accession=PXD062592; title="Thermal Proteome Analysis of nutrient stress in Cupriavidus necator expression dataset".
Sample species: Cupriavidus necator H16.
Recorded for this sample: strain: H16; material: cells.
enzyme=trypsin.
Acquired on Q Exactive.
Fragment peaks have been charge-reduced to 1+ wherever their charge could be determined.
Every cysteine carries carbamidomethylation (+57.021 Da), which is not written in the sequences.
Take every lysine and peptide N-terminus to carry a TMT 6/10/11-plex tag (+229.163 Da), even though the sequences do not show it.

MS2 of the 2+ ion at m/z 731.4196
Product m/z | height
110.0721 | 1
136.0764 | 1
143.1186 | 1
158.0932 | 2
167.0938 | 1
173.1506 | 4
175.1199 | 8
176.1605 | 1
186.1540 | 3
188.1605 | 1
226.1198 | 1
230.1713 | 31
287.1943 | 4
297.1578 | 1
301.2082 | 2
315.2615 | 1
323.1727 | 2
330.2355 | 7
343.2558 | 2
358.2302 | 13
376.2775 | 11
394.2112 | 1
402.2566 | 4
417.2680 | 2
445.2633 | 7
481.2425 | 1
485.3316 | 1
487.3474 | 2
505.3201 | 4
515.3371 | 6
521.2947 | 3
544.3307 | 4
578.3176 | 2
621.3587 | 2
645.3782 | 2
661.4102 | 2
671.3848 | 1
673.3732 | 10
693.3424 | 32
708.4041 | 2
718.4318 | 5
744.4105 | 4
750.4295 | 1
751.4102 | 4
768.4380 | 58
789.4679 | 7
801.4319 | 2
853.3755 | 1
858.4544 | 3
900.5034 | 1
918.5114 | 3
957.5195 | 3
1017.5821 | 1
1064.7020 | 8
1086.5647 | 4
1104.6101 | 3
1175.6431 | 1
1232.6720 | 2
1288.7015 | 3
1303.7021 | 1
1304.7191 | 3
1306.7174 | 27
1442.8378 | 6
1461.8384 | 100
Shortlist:
#1 GASVEAGGVEK 0.99
Mods: only the fixed ones
Precursor error: +0.4 ppm
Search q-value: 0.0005
Source protein: DUF4377 domain-containing protein (hslJ, Q0K7R5)
Neutral mass: 1460.825 Da
Stretches of unproven order: none
Interpreted peaks: 1461.8384 p; 230.1713 whole tag; 358.2302 b2; 376.2775 y1; 673.3732 b5; 330.2355 a2; 445.2633 b3; 789.4679 y6; 718.4318 y5; 1086.5647 b10; 505.3201 y2; 287.1943 b1; 744.4105 b6; 544.3307 b4; 918.5114 y7; 1104.6101 y9; 957.5195 b9; 858.4544 b8; 661.4102 y4; 417.2680 a3; 645.3782 a5; 801.4319 b7; 1017.5821 y8; 900.5034 y7-18; 1175.6431 y10